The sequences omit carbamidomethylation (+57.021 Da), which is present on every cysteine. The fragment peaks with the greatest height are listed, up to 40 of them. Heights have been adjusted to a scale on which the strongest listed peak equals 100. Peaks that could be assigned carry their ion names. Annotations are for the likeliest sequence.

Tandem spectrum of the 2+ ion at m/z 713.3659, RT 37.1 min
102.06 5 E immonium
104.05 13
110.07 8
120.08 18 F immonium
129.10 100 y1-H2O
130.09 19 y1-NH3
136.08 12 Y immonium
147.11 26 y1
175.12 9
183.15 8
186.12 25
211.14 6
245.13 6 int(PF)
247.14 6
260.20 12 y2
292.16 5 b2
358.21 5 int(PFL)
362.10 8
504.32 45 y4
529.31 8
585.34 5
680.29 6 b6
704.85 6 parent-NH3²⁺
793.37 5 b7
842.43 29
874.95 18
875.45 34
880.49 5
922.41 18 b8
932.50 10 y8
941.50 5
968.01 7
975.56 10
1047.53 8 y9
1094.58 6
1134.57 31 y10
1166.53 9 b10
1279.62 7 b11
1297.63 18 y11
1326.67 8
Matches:
  KYSDADIEPFLK (confidence 0.99)
Molecular formula: C66H100N14O21
Error: -1.1 ppm
Intensity explained: 63%
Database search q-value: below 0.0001
Protein match: Cytoskeleton-associated protein 5 (CKAP5, Q14008)
Location: 1859-1870
Neutral mass: 1424.717 Da

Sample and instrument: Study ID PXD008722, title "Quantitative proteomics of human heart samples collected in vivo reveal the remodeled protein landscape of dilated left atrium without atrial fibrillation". The sample originates from Homo sapiens. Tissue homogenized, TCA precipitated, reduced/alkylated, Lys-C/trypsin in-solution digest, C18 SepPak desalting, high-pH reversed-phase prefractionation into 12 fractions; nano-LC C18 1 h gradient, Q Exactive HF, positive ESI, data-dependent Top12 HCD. The enzyme used for digestion was trypsin. How were the ions fragmented? By HCD.